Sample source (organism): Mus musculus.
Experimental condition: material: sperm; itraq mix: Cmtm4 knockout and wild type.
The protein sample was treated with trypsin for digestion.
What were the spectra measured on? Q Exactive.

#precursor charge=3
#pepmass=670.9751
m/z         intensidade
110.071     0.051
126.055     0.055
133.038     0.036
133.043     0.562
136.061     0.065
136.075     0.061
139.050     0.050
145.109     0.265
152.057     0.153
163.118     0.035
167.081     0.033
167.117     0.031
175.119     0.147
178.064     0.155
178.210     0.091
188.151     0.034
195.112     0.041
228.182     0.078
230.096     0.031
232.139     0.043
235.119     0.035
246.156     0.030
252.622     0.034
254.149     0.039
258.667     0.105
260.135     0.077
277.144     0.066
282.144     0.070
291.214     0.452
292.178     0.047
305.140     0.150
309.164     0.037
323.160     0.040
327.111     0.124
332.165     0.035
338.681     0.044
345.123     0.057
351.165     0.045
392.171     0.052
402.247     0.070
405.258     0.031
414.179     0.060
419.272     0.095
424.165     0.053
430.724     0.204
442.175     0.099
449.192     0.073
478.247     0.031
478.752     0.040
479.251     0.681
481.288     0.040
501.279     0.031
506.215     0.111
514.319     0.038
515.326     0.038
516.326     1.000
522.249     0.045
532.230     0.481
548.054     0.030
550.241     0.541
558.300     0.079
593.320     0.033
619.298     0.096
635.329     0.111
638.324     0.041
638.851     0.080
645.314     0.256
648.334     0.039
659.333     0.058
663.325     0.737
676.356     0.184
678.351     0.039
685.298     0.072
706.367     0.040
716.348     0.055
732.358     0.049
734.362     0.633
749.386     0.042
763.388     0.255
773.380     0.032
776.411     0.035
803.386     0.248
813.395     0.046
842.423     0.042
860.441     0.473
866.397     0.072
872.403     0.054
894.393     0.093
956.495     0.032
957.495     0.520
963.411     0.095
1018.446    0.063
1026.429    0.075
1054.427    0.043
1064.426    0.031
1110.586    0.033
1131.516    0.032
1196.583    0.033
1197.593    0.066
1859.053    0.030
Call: (itraq4)-C(cam)SGTLAC(cam)C(cam)PPSC(cam)PQK(itraq4) (very high)
Chemical formula: C75[13C]6H135N23[15N]2O26S4
Error: -0.0 ppm
Intensity explained: 72%
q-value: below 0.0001
Protein: Late cornified envelope-like proline-rich protein 1 (Lelp1, Q9DAE3)
Precursor neutral mass: 2009.903 Da
Residues whose order the peaks leave open: none
Identified fragments: 516.326: y3+; 663.325: b5+; 479.251: y7++; 734.362: b6+; 133.043: immonium C(cam); 550.241: b4+; 957.495: y7+; 532.230: b4-H2O+; 860.441: y6+; 291.214: y1+; 145.109: whole tag; 645.314: b5-H2O+; 763.388: y5+; 430.724: y6++; 676.356: y4+; 305.140: b1+; 327.111: int(PSC(cam)-H2O); 635.329: a5+; 258.667: y3++; 442.175: int(C(cam)PPS); 419.272: y2+; 894.393: b7+; 1026.429: a8+; 449.192: b3+; 866.397: a7+; 402.247: y2-NH3+; 282.144: int(PPS); 277.144: a1+; 659.333: y4-NH3+; 345.123: int(PSC(cam)); 716.348: b6-H2O+; 392.171: b2+; 522.249: a4+; 338.681: y4++; 1054.427: b8+; 842.423: y6-H2O+; 195.112: int(PP); 706.367: a6+; 167.117: int(PP-CO)